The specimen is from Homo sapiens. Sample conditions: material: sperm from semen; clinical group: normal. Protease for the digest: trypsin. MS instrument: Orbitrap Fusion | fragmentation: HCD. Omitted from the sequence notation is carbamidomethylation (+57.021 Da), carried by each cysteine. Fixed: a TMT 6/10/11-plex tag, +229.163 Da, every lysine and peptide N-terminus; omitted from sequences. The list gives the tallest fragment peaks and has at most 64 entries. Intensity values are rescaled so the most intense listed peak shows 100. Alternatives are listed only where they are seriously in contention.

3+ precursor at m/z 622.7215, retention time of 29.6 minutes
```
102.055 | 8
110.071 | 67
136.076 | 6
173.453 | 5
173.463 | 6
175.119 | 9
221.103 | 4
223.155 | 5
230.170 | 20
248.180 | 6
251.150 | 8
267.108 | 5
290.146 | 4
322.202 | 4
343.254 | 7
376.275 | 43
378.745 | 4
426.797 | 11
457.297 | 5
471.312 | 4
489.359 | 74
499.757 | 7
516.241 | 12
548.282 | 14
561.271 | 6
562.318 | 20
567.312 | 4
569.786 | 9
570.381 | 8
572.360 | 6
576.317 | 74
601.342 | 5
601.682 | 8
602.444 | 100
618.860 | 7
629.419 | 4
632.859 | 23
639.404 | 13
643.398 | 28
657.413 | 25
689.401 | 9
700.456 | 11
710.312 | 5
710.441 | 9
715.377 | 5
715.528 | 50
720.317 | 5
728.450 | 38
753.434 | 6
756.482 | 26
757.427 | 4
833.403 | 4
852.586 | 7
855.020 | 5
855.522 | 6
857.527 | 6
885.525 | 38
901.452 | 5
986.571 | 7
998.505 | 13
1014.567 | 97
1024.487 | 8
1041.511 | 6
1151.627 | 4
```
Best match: LQTALEEHLILK [high, 99%]
PTMs: only the fixed ones
Chemical formula: C80[13C]8H150N18[15N]2O23
Mass error: +1.9 ppm
Source protein: Schlafen-like protein 1 (SLFNL1, Q499Z3)
Measured neutral mass: 1865.143 Da
Order not shown by the fragments: none
Assigned peaks: 102.055 = E immonium, 110.071 = H immonium, 223.155 = int. HL-28, 230.170 = whole tag, 251.150 = int. HL, 267.108 = int. EH, 343.254 = b1, 376.275 = y1, 426.797 = y5(2+), 471.312 = b2, 489.359 = y2, 567.312 = b8-18(2+), 572.360 = b3, 576.317 = b8(2+), 602.444 = y3, 632.859 = b9(2+), 643.398 = b4, 689.401 = b10(2+), 715.528 = y4, 756.482 = b5, 852.586 = y5, 857.527 = a6, 885.525 = b6, 986.571 = a7, 1014.567 = b7, 1151.627 = b8